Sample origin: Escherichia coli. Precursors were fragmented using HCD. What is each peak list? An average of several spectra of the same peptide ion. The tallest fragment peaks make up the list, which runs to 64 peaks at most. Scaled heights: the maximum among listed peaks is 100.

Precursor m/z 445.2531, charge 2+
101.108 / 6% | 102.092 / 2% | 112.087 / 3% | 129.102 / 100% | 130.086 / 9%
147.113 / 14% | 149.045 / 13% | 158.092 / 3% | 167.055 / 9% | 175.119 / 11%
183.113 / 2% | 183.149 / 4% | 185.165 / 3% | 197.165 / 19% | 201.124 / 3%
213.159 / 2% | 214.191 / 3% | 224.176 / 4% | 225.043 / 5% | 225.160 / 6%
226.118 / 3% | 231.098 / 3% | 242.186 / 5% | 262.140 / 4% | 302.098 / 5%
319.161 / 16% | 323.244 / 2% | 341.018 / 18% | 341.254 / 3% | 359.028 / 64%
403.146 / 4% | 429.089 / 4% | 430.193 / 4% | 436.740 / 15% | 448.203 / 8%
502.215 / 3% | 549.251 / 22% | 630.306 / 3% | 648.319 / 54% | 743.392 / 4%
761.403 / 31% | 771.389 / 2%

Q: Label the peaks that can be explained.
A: 147.113 (y1) | 262.140 (y2) | 319.161 (y3) | 448.203 (y4) | 549.251 (y5) | 648.319 (y6) | 761.403 (y7) | 242.186 (b2) | 341.254 (b3) | 743.392 (b7) | 129.102 (y1-H2O) | 130.086 (y1-NH3) | 430.193 (y4-H2O) | 630.306 (y6-H2O) | 224.176 (b2-H2O) | 225.160 (b2-NH3) | 323.244 (b3-H2O) | 101.108 (a1) | 214.191 (a2) | 436.740 (precursor-NH3^2) | 183.113 (int(VT-H2O)) | 185.165 (int(IV-CO)) | 201.124 (int(VT)) | 213.159 (int(IV)) | 231.098 (int(TE)) | 302.098 (int(EGD)) | 403.146 (int(TEGD))

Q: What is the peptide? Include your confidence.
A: KIVTEGDK, 99%